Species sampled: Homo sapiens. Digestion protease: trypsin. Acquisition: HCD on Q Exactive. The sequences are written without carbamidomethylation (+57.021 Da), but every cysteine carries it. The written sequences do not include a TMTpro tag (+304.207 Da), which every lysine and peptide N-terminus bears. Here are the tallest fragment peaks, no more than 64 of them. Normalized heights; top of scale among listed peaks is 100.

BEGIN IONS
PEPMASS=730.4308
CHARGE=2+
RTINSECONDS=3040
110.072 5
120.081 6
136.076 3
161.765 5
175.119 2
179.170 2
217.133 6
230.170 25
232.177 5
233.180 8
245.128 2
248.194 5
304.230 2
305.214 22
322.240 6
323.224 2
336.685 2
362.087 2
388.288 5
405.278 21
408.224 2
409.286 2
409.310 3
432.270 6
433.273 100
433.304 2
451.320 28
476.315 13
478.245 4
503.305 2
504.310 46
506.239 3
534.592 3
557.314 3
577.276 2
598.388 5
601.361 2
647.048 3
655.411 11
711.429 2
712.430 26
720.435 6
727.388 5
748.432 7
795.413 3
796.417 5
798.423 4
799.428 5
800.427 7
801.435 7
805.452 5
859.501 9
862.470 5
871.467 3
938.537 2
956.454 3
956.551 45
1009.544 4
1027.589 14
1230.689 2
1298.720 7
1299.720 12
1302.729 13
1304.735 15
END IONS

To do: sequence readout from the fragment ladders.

With a charge of 2+, the precursor at m/z 730.4308 amounts to 1458.847 Da as a neutral molecule.

y fragments, read from the C-terminus, starting with one water and one proton (19.018):
y1 451.320: +432.302 = K(+304.21)
y2 598.388: +147.068 = F
y3 655.411: +57.023 = G
y4 712.430: +57.019 = G
y5 859.501: +147.071 = F
y6 956.551: +97.050 = P
y7 1027.589: +71.038 = A
From the end of the y ladder to the whole peptide (MH+): 432.27 = Q with the terminal +304.21

Reading the b ions from the N-terminus, with a proton (1.007) as the start:
b1 433.273: +432.266 = Q with the terminal +304.21
b2 504.310: +71.037 = A
b3 601.361: +97.051 = P
b4 748.432: +147.071 = F
b5 805.452: +57.020 = G
b6 862.470: +57.018 = G
b7 1009.544: +147.074 = F
MH+ minus water minus the last b ion: 432.30 = K(+304.21)

Peptide matched to the spectrum: QAPFGGFK, computed mass 1458.848 Da.

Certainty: very strong
Peak identities: 120.081 Imm-F; 217.133 int(PF-CO); 245.128 int(PF); 305.214 tag ion; 405.278 a1; 433.273 b1; 451.320 y1; 476.315 a2; 504.310 b2; 506.239 int(PFGGF); 598.388 y2; 601.361 b3; 655.411 y3; 712.430 y4; 720.435 a4; 748.432 b4; 805.452 b5; 859.501 y5; 862.470 b6; 956.551 y6; 1009.544 b7; 1027.589 y7